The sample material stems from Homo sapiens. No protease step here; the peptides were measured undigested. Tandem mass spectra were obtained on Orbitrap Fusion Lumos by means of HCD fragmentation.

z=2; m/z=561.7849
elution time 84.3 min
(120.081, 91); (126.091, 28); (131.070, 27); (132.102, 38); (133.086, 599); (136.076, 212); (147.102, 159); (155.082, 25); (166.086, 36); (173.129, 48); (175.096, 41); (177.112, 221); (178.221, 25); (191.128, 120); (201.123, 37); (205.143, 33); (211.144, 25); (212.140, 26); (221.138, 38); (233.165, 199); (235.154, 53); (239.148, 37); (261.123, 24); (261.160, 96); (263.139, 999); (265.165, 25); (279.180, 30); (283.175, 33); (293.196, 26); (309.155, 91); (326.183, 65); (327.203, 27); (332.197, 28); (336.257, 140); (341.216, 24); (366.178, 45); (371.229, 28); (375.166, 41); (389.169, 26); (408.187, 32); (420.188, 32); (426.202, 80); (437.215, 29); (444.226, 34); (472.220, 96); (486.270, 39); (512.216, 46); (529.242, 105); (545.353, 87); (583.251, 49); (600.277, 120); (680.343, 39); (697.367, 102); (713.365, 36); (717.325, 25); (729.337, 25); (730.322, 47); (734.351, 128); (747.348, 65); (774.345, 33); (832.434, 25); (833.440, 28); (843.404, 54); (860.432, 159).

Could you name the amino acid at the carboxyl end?
It is phenylalanine (F).

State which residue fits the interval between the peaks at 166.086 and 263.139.
The spacing of 97.053 matches proline (P), whose residue mass is 97.053.

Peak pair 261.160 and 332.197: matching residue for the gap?
The match is alanine (A): gap 71.037, residue mass 71.037.

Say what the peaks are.
immonium F 120.08, immonium Y 136.08, internal GP 155.08, y1 166.09, a2 233.17, internal YP 261.12, b2 261.16, y2 263.14, internal PPN 309.16, b3 332.20, internal GPPN 366.18, internal PNY 375.17, y3 426.20, internal PPNY 472.22, b5 486.27, b7-17 680.34, b7 697.37, y6-17 717.33, y6 734.35, y7-17 774.35, a8 832.43, b8-17 843.40, b8 860.43

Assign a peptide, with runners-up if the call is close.
1. IFAGPPNYPF	firm, 99%

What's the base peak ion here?
The annotation at m/z 263.139 is y2, which stands for the last 2 residues (PF), charge 1+.